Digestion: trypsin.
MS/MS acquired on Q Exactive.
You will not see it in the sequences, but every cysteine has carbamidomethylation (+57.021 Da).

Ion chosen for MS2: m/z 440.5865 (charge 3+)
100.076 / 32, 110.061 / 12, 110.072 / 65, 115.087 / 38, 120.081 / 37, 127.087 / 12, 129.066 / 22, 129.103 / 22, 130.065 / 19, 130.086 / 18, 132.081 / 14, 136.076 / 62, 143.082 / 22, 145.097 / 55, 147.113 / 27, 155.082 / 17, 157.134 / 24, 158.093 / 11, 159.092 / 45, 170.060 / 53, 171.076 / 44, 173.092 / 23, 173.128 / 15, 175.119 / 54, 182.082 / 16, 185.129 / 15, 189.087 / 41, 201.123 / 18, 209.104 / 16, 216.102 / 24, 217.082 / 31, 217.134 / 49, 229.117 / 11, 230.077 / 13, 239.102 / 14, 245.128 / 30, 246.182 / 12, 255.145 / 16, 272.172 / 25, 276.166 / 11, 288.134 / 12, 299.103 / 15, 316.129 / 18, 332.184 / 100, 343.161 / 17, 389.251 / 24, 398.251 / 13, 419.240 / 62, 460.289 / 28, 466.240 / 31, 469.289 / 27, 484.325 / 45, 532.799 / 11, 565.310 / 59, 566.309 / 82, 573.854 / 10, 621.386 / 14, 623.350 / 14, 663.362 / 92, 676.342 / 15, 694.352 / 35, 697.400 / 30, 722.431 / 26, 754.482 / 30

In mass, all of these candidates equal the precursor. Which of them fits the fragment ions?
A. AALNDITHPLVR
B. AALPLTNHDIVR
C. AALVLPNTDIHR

Best fit: A

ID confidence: probable, 95%
Marked peaks:
| m/z | ion |
|---|---|
| 175.119 | y1 |
| 484.325 | y4 |
| 621.386 | y5 |
| 722.431 | y6 |
| 532.799 | y9²⁺ |
| 143.082 | b2 |
| 158.093 | y1-NH3 |
| 115.087 | a2 |
| 110.072 | H immonium |
Likely also present: RQLALDYAITR [z=3] - y2 276.166, y3 389.251, b3 398.251, y4 460.289, b4 469.289, y5 623.350, b6 697.400